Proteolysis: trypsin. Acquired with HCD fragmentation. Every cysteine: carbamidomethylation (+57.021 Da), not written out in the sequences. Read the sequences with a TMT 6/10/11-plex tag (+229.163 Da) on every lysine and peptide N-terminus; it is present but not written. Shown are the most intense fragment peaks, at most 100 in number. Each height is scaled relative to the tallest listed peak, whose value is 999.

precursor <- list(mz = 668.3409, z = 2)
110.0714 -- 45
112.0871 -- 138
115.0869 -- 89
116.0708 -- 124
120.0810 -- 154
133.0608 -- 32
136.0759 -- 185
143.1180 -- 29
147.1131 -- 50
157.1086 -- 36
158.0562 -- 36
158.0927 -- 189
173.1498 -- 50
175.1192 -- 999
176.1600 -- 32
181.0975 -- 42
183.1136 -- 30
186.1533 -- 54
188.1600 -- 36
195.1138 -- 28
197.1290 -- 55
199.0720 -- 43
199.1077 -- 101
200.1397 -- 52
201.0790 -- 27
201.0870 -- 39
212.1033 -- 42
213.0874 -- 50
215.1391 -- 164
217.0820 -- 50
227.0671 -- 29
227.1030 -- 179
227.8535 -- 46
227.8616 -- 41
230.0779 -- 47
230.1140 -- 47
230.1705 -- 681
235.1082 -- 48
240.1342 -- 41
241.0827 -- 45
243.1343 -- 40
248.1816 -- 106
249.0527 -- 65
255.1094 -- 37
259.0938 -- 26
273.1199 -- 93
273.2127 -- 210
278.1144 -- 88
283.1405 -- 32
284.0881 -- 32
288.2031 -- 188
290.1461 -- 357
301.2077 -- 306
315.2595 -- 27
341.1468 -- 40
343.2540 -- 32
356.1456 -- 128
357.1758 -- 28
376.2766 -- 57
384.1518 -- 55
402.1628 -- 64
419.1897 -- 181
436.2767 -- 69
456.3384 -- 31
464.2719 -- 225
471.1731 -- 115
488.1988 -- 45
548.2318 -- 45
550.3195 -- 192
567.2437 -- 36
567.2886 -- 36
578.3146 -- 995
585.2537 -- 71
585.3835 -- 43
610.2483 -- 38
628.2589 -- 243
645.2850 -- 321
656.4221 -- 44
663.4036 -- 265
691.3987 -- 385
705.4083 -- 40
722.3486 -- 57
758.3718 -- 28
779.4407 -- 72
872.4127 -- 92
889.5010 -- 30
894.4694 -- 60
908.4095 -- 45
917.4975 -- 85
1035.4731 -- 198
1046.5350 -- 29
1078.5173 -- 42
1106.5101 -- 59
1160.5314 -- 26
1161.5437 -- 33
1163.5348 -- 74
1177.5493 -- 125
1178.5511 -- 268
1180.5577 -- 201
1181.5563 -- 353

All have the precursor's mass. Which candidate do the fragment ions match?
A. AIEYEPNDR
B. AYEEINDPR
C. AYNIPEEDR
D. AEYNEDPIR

C, peptide AYNIPEEDR. Matching b and y ions: 6 for A, 7 for B, 14 for C and 5 for D.

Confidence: 99%
Interpreted peaks: 112.0871 (Imm-R-17) | 136.0759 (Imm-Y) | 157.1086 (y1-18) | 158.0927 (y1-17) | 175.1192 (y1) | 199.1077 (int(PE-28)) | 227.1030 (int(PE)) | 230.1705 (tag ion) | 241.0827 (int(EE-18)) | 259.0938 (int(EE)) | 273.1199 (y2-17) | 273.2127 (a1) | 278.1144 (int(YN)) | 290.1461 (y2) | 301.2077 (b1) | 356.1456 (int(PEE)) | 402.1628 (y3-17) | 419.1897 (y3) | 436.2767 (a2) | 464.2719 (b2) | 471.1731 (int(PEED)) | 548.2318 (y4) | 550.3195 (a3) | 578.3146 (b3) | 628.2589 (y5-17) | 645.2850 (y5) | 663.4036 (a4) | 691.3987 (b4) | 758.3718 (y6) | 872.4127 (y7) | 889.5010 (a6) | 917.4975 (b6) | 1035.4731 (y8) | 1046.5350 (b7)